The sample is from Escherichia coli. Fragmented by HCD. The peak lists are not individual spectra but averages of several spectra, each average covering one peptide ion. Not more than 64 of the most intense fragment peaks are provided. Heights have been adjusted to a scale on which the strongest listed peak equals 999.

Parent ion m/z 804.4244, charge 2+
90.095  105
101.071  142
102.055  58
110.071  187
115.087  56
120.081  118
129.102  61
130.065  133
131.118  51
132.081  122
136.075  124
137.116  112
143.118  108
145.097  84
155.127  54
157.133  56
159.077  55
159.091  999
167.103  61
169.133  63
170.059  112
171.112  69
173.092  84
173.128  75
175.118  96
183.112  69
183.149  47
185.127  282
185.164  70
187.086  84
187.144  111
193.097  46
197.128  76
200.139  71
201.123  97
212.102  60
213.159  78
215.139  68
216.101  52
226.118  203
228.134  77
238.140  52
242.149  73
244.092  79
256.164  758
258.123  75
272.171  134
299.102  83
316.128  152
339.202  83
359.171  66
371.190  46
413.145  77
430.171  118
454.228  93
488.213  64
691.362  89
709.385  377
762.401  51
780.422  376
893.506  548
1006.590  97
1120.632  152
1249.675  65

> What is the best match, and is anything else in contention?
TAWENIIAPQLDAR[+10.0083]
Probability correct: 99%
Competing matches: -

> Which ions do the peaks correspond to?
mz,ion
159.091,imm. W
256.164,y2
893.506,y8
709.385,y6
780.422,y7
185.127,y1
226.118,int PQ
1120.632,y10
316.128,int WE
101.071,imm. Q
430.171,int WEN
1006.590,y9
454.228,int PQLD
173.092,b2
145.097,a2
339.202,int PQL
244.092,int EN
228.134,int NI
258.123,int AW
242.149,int QL
200.139,int NI-28
359.171,b3
1249.675,y11
488.213,b4
102.055,imm. E
216.101,int EN-28
371.190,y3